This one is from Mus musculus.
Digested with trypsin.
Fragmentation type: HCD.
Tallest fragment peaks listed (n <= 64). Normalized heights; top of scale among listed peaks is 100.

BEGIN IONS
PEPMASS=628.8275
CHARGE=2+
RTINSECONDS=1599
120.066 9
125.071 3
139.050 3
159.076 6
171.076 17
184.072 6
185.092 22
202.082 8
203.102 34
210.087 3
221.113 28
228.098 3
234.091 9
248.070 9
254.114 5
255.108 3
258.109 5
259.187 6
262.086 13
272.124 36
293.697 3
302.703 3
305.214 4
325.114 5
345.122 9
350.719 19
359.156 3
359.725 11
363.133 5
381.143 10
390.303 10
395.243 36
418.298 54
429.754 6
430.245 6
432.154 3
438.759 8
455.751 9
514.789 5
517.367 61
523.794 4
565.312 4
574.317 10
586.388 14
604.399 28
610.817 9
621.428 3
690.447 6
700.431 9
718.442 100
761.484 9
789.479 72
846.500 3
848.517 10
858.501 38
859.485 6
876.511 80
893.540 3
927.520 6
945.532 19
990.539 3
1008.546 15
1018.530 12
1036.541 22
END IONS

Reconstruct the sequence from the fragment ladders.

The precursor m/z of 628.8275 at charge 2+ translates to a neutral mass of 1255.640 Da.

y ladder from the C-terminus, baseline water + proton = 19.018:
y1 120.066: +101.048 = T
y2 221.113: +101.047 = T
y3 381.143: +160.030 = C(+57.02)
Spacing between the final y ion and MH+: 875.50 = a gap, left open

b ions, from the N-terminus, starting at a proton (1.007):
b1 418.298: +417.291 = L/I with the terminal +304.21
b2 517.367: +99.069 = V
b3 604.399: +87.032 = S
b4 718.442: +114.043 = N
b5 789.479: +71.037 = A
b6 876.511: +87.032 = S
b7 1036.541: +160.030 = C(+57.02)
Spacing between the final b ion and MH+ minus water: 202.10 = a gap, perhaps A + M, or T + T

Calculated mass 1255.640 Da; matched peptide (+304.21)-IVSNASC(+57.02)TT. The mass differences alone cannot distinguish L from I.

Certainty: secure
Peaks accounted for: 120.07: y1 | 159.08: internal-AS | 184.07: internal-SN-H2O | 202.08: internal-SN | 203.10: y2-H2O | 221.11: y2 | 234.09: internal-C(+57.02)T-CO | 248.07: internal-SC(+57.02) | 262.09: internal-C(+57.02)T | 305.21: intact tag | 363.13: y3-H2O | 381.14: y3 | 390.30: a1 | 418.30: b1 | 517.37: b2 | 586.39: b3-H2O | 604.40: b3 | 690.45: a4 | 700.43: b4-H2O | 718.44: b4 | 761.48: a5 | 789.48: b5 | 848.52: a6 | 858.50: b6-H2O | 859.49: b6-NH3 | 876.51: b6 | 1008.55: a7 | 1018.53: b7-H2O | 1036.54: b7